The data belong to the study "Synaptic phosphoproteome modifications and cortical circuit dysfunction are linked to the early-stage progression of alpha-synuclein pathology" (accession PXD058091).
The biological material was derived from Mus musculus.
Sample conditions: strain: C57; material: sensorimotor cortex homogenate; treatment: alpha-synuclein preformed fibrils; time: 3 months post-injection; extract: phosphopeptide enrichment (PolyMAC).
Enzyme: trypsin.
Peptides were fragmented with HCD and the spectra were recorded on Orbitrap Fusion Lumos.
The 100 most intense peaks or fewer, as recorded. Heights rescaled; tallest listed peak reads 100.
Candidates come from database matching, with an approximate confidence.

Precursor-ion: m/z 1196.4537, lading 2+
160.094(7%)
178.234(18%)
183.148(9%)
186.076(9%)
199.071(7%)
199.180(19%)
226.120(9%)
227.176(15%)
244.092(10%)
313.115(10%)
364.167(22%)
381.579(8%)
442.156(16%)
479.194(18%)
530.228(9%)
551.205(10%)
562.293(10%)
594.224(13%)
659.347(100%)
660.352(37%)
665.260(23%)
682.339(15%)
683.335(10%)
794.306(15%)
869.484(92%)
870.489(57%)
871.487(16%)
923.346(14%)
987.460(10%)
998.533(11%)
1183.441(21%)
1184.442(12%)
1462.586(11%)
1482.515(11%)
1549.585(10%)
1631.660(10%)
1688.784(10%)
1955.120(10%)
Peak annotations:
- 199.18: a2
- 227.18: b2
- 364.17: y3
- 479.19: y4
- 594.22: y5
- 665.26: y6
- 794.31: y7
- 923.35: y8
- 1183.44: y10
- 1184.44: y10 iso1
- 1482.52: y13-H3PO4
Sequence: ILEGDNGLDS(+79.97)DMEEEADDGC(+57.02)K
Assignment confidence: 90%
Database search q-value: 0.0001; Organism: Mus musculus; Measured neutral mass: 2390.893 Da